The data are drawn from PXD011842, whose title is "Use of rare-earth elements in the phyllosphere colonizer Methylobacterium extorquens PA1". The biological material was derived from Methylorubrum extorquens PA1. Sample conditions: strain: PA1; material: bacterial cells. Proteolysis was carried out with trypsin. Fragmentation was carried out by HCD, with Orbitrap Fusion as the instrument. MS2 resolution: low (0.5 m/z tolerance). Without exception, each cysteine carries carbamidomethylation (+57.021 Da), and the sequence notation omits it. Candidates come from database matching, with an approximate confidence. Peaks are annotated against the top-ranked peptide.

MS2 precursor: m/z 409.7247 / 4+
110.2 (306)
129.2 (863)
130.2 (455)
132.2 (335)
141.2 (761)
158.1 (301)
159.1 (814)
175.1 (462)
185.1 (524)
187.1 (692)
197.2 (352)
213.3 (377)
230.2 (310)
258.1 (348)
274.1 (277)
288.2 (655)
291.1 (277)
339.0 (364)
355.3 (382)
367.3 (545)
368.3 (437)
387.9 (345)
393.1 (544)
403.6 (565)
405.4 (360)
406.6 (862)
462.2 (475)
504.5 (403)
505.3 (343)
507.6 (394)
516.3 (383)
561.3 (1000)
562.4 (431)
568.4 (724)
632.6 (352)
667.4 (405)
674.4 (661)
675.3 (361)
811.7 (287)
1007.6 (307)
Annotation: 175.1: y1 | 462.2: y3 | 561.3: y4 | 674.4: y5 | 811.7: y6 | 1007.6: y8 | 504.5: y8²⁺ | 632.6: y11²⁺ | 258.1: b2 | 230.2: a2 | 405.4: p-H2O⁴⁺ | 110.2: immonium H | 159.1: immonium W | 562.4: y4+i | 675.3: y5+i
Putative peptide: AWDGKAPVHLVWTR
Match probability: 0.99
Mods: none; Formula: C77H114N22O18; Theoretical neutral mass: 1634.8681 Da; Error: +0.9 ppm; Intensity explained: 36%; Bond coverage: 8 of 13; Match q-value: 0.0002; Precursor neutral mass: 1634.870 Da; Order not shown by the fragments: A1-W2, G4-A6, P7-V8, W12-T13